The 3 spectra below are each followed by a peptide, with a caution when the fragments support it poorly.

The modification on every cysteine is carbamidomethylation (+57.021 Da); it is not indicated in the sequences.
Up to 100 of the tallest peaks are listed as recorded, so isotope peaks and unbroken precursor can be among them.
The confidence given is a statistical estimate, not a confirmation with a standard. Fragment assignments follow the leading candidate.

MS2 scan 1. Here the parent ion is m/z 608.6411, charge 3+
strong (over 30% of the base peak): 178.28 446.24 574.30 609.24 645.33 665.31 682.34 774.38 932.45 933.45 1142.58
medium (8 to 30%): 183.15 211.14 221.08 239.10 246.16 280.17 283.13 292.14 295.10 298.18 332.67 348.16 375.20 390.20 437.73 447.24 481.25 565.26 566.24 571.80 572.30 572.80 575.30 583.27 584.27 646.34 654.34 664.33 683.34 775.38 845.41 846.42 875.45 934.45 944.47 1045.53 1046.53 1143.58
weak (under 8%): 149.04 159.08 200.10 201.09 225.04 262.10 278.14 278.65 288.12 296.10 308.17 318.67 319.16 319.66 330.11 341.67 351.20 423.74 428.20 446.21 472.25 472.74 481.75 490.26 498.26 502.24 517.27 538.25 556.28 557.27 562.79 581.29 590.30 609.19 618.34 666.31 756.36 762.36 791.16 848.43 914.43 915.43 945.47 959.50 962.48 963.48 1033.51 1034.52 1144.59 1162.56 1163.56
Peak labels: y(2) +AR (246.16), y(3) +E (375.20), y(4) +A (446.24), y(5) +Q (574.30), y(6) +A (645.33), y(7) +E (774.38), y(8) +A (845.41), y(9) +S (932.45), y(10) +L (1045.53), y(11) +P (1142.58), y(11)^2 (571.80), y(16)^2 (848.43), b(4) (446.21), b(5) +H (583.27), b(5)^2 (292.14), b(6) +V (682.34), b(6)^2 (341.67), b(7)^2 +P (390.20), b(9)^2 +LS (490.26), b(11)^2 +AE (590.30), y(5)-H2O (556.28), y(5)-NH3 (557.27), y(5)-H2O^2 (278.65), y(7)-H2O (756.36), y(9)-H2O (914.43), y(11)-H2O^2 (562.79), b(3)-NH3 (330.11), b(4)-H2O (428.20), b(5)-H2O (565.26), b(5)-NH3 (566.24), b(5)-H2O^2 (283.13), b(6)-CH4SO (618.34), b(6)-H2O (664.33), b(6)-NH3 (665.31), b(6)-H2O^2 (332.67), b(7)-NH3 (762.36), b(8)-NH3 (875.45), b(8)-H2O^2 (437.73), b(9)-NH3 (962.48), b(9)-H2O^2 (481.25), b(10)-NH3 (1033.51), b(11)-NH3 (1162.56), b(11)-H2O^2 (581.29), a(6) (654.34), SA internal (159.08), PL-CO internal (183.15), AQ internal (200.10), AE internal (201.09), PL internal (211.14), PLS-H2O internal (280.17), SAE internal (288.12), PLS internal (298.18), AVH internal (308.17), PLSAE internal (498.26), y(4) iso1 (447.24), b(9)-H2O^2 iso1 (481.75), y(11)^2 iso1 (572.30), y(11)^2 iso2 (572.80), y(5) iso1 (575.30), b(5) iso1 (584.27), y(6) iso1 (646.34), b(6)-NH3 iso1 (666.31), b(6) iso1 (683.34), y(7) iso1 (775.38), y(8) iso1 (846.42), y(9)-H2O iso1 (915.43), y(9) iso1 (933.45), y(9) iso2 (934.45), b(10)-NH3 iso1 (1034.52), y(10) iso1 (1046.53), y(11) iso1 (1143.58), y(11) iso2 (1144.59), b(11)-NH3 iso1 (1163.56)
Rank 1: QM[+15.9949]AVHVPLSAEAQAEAR - 99%
Formula: C76H126N24O26S | Measured neutral mass: 1822.901 Da

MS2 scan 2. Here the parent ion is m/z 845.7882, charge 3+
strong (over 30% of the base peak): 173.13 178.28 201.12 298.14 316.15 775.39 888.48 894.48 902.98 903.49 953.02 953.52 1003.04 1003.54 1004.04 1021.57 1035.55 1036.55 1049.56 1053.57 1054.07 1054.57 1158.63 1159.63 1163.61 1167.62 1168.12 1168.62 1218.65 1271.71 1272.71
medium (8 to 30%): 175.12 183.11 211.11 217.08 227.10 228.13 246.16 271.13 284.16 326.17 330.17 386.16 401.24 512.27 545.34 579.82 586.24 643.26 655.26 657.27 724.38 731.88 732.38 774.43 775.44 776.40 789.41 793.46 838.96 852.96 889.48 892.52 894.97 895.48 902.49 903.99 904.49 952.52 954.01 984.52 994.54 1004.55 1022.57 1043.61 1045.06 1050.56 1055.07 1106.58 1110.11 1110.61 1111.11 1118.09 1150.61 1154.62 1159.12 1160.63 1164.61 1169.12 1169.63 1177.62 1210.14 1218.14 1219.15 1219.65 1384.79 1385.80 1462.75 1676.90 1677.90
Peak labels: y(1) +R (175.12), y(10) (1158.63), y(10)^2 (579.82), y(11) +L (1271.71), y(16)^2 (953.02), y(19)^2 +VTN (1110.11), y(20)^2 +D (1167.62), b(2) +SI (201.12), b(3) +D (316.15), b(17)^2 (952.52), b(2)-H2O (183.11), b(3)-H2O (298.14), a(2) (173.13), y(16)^2 iso1 (953.52), y(16)^2 iso2 (954.01), y(19)^2 iso1 (1110.61), y(19)^2 iso2 (1111.11), y(10) iso1 (1159.63), y(10) iso2 (1160.63), y(20)^2 iso1 (1168.12), y(20)^2 iso2 (1168.62), y(20)^2 iso3 (1169.12), y(11) iso1 (1272.71)
Rank 1: SIDVTNSYVKRLNDINAEITIR selected as M+1 - 20% or SIDVTN[+0.9840]SYVKRLNDINAEITIR - 10%
Either deamidation, or the instrument picked a heavier isotope.
Measured neutral mass: 2534.343 Da (M+1 peak)

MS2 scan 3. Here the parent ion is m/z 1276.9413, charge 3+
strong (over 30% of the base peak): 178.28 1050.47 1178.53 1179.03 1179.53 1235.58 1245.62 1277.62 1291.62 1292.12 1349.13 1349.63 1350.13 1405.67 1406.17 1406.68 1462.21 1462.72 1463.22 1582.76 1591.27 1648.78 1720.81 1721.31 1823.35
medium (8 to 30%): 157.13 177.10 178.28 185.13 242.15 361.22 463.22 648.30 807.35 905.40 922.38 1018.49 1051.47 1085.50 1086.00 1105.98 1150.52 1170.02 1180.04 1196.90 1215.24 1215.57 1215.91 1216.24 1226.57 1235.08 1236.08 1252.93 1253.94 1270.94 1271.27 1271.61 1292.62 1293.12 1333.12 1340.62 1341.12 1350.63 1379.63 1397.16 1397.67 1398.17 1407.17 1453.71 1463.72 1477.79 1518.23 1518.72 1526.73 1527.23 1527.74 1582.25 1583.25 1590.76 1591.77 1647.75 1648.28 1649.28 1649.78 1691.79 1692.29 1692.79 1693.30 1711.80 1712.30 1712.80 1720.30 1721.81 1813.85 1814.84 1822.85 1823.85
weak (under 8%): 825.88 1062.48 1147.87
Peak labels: y(4) (463.22), y(7) +NTE (807.35), y(8) +D (922.38), y(9) +K (1050.47), y(12) +TLD (1379.63), y(14)^2 +RN[+0.9840] (825.88), y(18)^2 (1085.50), y(20)^2 +GE (1178.53), y(21)^2 +I (1235.08), y(22)^2 +L (1291.62), y(23)^2 +D (1349.13), y(24)^2 +L (1405.67), y(25)^2 +I (1462.21), y(26)^2 +E (1526.73), y(27)^2 +Q (1590.76), y(28)^2 +D (1648.28), y(29)^2 +S (1691.79), y(30)^2 +G (1720.30), y(32)^3 +GF (1215.24), y(33)^3 +L (1252.93), b(2) +AL (185.13), b(3) +G (242.15), b(7) (648.30), b(9) +QE (905.40), b(10) +I (1018.49), y(20)-NH3^2 (1170.02), y(21)-NH3^2 (1226.57), y(23)-NH3^2 (1340.62), y(24)-NH3^2 (1397.16), y(26)-NH3^2 (1518.23), y(27)-NH3^2 (1582.25), y(30)-NH3^2 (1711.80), y(32)-NH3^2 (1813.85), a(2) (157.13), prec-NH3^3 (1270.94), y(9) iso1 (1051.47), y(18)^2 iso1 (1086.00), y(20)^2 iso1 (1179.03), y(20)^2 iso2 (1179.53), y(20)^2 iso3 (1180.04), y(32)^3 iso1 (1215.57), y(32)^3 iso2 (1215.91), y(32)^3 iso3 (1216.24), y(21)^2 iso1 (1235.58), y(21)^2 iso2 (1236.08), prec-NH3^3 iso1 (1271.27), prec-NH3^3 iso2 (1271.61), y(22)^2 iso1 (1292.12), y(22)^2 iso2 (1292.62), y(22)^2 iso3 (1293.12), y(23)-NH3^2 iso1 (1341.12), y(23)^2 iso1 (1349.63), y(23)^2 iso2 (1350.13), y(23)^2 iso3 (1350.63), y(24)-NH3^2 iso1 (1397.67), y(24)-NH3^2 iso2 (1398.17), y(24)^2 iso1 (1406.17), y(24)^2 iso2 (1406.68), y(24)^2 iso3 (1407.17), y(25)^2 iso1 (1462.72), y(25)^2 iso2 (1463.22), y(25)^2 iso3 (1463.72), y(26)-NH3^2 iso1 (1518.72), y(26)^2 iso1 (1527.23), y(26)^2 iso2 (1527.74), y(27)-NH3^2 iso1 (1582.76), y(27)-NH3^2 iso2 (1583.25), y(27)^2 iso1 (1591.27), y(27)^2 iso2 (1591.77), y(28)^2 iso1 (1648.78), y(28)^2 iso2 (1649.28), y(28)^2 iso3 (1649.78), y(29)^2 iso1 (1692.29), y(29)^2 iso2 (1692.79), y(29)^2 iso3 (1693.30), y(30)-NH3^2 iso1 (1712.30), y(30)-NH3^2 iso2 (1712.80), y(30)^2 iso1 (1720.81), y(30)^2 iso2 (1721.31), y(30)^2 iso3 (1721.81)
Rank 1: ALGFGSDQEILDLIGENEYLRN[+0.9840]TLDKDNTENSDK selected as M+1 - 85%
Formula: C162H255N43O64 | Measured neutral mass: 3827.802 Da (M+1 peak)

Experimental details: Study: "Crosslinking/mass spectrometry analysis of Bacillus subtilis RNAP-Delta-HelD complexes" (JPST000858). Sulfo-SDA photo-crosslinking, SDS-PAGE band excision, in-gel digestion, StageTip desalting; 10% injected directly, 90% SEC-fractionated (Superdex Peptide); C18 nanoLC, Orbitrap Fusion Lumos DDA, HCD, charge 3-7+. The digest was prepared with trypsin. Instrument used: Orbitrap Fusion Lumos.